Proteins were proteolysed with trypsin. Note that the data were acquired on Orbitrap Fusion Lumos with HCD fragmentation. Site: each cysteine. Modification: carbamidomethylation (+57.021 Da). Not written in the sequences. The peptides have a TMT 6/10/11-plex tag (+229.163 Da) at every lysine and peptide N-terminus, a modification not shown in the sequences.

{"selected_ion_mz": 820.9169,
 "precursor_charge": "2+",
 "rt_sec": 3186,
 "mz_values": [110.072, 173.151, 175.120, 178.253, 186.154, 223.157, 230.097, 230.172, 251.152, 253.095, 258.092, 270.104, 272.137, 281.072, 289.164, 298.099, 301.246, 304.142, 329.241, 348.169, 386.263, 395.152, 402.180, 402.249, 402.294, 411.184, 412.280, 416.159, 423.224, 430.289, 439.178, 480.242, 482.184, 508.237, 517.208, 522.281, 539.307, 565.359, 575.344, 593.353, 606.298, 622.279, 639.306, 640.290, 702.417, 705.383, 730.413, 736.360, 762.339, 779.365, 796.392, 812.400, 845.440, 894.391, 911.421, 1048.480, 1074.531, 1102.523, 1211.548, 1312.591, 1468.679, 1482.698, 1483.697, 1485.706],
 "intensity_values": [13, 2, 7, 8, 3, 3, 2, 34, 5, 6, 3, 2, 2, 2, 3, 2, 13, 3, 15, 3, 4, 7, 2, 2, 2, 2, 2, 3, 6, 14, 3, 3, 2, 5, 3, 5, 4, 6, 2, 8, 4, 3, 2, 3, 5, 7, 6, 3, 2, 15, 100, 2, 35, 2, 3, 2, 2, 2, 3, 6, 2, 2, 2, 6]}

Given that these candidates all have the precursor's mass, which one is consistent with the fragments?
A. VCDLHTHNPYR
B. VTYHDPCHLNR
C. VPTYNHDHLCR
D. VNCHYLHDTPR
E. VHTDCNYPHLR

VTYHDPCHLNR, labeled B. How many b and y ions match? 3 for A, 16 for B, 3 for C, 3 for D and 3 for E.

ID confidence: very high
Identified fragments:
mz,ion
110.072,imm H
175.120,y1
223.157,internal HL-CO
230.097,internal PC-CO
230.172,cleaved tag
251.152,internal HL
253.095,internal HD
258.092,internal PC
270.104,internal CH-CO
272.137,y2-NH3
289.164,y2
298.099,internal CH
301.246,a1
329.241,b1
395.152,internal PCH
402.180,internal TYH
402.249,y3
402.294,a2
411.184,internal CHL
412.280,b2-H2O
416.159,internal YHD
423.224,b5++
430.289,b2
508.237,internal PCHL
517.208,internal TYHD
522.281,y4-NH3
539.307,y4
565.359,a3
575.344,b3-H2O
593.353,b3
622.279,internal PCHLN
702.417,a4
730.413,b4
779.365,y6-NH3
796.392,y6
812.400,precursor-NH3++
845.440,b5
894.391,y7-NH3
911.421,y7
1048.480,y8
1074.531,a7
1102.523,b7
1211.548,y9
1312.591,y10